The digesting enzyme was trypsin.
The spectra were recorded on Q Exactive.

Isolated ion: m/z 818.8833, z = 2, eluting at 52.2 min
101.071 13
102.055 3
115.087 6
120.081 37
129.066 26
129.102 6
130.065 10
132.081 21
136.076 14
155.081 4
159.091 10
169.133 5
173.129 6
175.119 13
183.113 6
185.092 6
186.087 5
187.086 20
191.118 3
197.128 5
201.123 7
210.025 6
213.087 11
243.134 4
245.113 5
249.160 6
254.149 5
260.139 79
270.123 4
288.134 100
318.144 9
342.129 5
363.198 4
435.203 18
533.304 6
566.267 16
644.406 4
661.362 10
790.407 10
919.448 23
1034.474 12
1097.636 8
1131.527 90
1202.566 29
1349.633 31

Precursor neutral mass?
By the relation M = (m/z − 1.00728) × 2, M is 1635.752 Da.

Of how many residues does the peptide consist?
The peptide is 14 residues long.

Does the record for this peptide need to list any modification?
No, none.

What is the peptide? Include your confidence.
TWFAPDEEQGLTSR, almost certain

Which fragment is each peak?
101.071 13 imm. Q
102.055 3 imm. E
115.087 6 n/a
120.081 37 imm. F
129.066 26 n/a
129.102 6 n/a
130.065 10 n/a
132.081 21 n/a
136.076 14 n/a
155.081 4 n/a
159.091 10 imm. W
169.133 5 n/a
173.129 6 n/a
175.119 13 y1
183.113 6 n/a
185.092 6 int. PD-CO
186.087 5 int. QG
187.086 20 n/a
191.118 3 n/a
197.128 5 n/a
201.123 7 n/a
210.025 6 n/a
213.087 11 int. PD
243.134 4 n/a
245.113 5 n/a
249.160 6 n/a
254.149 5 n/a
260.139 79 a2
270.123 4 b2-H2O
288.134 100 b2
318.144 9 n/a
342.129 5 int. PDE
363.198 4 y3
435.203 18 b3
533.304 6 y5
566.267 16 y10++
644.406 4 n/a
661.362 10 y6
790.407 10 y7
919.448 23 y8
1034.474 12 y9
1097.636 8 n/a
1131.527 90 y10
1202.566 29 y11
1349.633 31 y12

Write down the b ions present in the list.
b2 and b3.

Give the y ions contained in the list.
y1, y3, y5, y6, y7, y8, y9, y10, y11 and y12.

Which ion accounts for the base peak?
Ion b2 is the peak at m/z 288.134: the first 2 residues (TW), charge 1+.

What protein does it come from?
ATP-dependent zinc metalloprotease FtsH (ftsH, Q31PP7), residues 467 to 480.